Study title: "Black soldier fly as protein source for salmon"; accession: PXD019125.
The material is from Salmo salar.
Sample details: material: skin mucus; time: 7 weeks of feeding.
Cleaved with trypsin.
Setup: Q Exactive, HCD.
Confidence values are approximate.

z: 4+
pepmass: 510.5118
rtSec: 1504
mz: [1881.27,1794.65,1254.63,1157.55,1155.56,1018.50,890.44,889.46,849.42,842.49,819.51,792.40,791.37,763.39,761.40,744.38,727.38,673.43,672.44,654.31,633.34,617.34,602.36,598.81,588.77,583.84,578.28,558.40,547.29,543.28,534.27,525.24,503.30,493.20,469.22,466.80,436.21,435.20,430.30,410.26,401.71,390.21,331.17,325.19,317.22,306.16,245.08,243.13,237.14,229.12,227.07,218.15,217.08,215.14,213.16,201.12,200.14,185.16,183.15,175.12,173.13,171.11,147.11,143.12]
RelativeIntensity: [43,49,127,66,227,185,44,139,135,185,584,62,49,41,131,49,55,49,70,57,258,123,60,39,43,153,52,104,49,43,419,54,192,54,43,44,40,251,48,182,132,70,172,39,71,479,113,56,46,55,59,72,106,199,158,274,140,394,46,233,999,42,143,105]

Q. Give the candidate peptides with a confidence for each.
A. {"VLEDEAKVHEQQVVEMR": "99%"}

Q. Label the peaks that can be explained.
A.
y1: 175.12
a2: 185.16
b2: 213.16
y2: 306.16
y3: 435.20
y4: 534.27
y9++: 578.28
y5: 633.34
y12++: 727.38
y6-NH3: 744.38
y6: 761.40
y14++: 849.42
y7: 889.46
y8: 1018.50
y9: 1155.56
y10: 1254.63

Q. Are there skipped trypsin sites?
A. No cut occurred after K7, so the count is 1.

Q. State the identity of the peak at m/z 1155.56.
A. m/z 1155.56 represents y9, namely the last 9 residues (HEQQVVEMR), charge 1+.

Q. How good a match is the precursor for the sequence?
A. Calc. m/z 510.5111, error +1.3 ppm.

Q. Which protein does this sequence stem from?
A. Myosin-9 (LOC100380669, A0A1S3S3W2), residues 1179 to 1195; the same sequence is also encoded elsewhere (other genes: 1).